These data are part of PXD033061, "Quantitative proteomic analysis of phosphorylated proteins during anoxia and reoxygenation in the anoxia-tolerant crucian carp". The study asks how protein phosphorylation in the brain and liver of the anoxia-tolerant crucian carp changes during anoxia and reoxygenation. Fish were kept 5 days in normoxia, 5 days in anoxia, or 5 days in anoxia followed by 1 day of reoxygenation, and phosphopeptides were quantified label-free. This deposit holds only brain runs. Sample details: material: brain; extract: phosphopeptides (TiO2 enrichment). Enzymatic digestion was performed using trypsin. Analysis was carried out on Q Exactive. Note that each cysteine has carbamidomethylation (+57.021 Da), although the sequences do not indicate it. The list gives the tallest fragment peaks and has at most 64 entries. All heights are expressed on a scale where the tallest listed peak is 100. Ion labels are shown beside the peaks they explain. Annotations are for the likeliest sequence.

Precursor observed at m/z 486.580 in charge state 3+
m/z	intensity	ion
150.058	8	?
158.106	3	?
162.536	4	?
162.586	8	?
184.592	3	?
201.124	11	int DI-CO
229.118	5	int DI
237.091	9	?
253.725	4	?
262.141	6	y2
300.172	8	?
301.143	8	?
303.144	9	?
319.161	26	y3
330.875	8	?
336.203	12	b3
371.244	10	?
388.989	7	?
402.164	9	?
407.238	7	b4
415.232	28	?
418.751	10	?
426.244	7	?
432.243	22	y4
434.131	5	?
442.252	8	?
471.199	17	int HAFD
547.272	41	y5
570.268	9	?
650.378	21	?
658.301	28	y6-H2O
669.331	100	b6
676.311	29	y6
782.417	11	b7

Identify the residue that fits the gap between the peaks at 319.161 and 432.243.
A difference of 113.082 is observed; it matches leucine or isoleucine (L/I), residue mass 113.084.

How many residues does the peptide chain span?
13 residues.

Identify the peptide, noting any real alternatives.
{"VVHAFDIEDLGDK": 0.99}

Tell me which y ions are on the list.
y2, y3, y4, y5 and y6.